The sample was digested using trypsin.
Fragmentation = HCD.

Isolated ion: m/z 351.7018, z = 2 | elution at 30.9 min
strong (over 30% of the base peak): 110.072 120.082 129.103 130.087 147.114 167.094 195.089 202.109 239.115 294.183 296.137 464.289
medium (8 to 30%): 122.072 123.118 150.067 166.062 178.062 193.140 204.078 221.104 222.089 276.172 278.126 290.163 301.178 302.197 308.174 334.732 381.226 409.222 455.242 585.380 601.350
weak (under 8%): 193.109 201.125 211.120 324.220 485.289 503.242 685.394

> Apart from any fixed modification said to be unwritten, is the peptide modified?
No reportable modification.

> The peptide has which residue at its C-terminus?
K = lysine.

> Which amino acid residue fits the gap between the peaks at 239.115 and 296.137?
Delta = 57.022; match: glycine (G) (residue mass 57.021).

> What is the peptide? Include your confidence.
* THGLFK [98%]

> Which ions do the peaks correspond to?
ion	m/z
immonium H	110.072
immonium F	120.082
y1-H2O	129.103
y1-NH3	130.087
y1	147.114
internal HG-CO	167.094
internal HG	195.089
a2	211.120
b2-H2O	221.104
b2	239.115
y2-H2O	276.172
b3-H2O	278.126
y2	294.183
b3	296.137
y5 2+	301.178
internal HGL	308.174
a4	381.226
b4	409.222
internal HGLF	455.242
y4	464.289
y5	601.350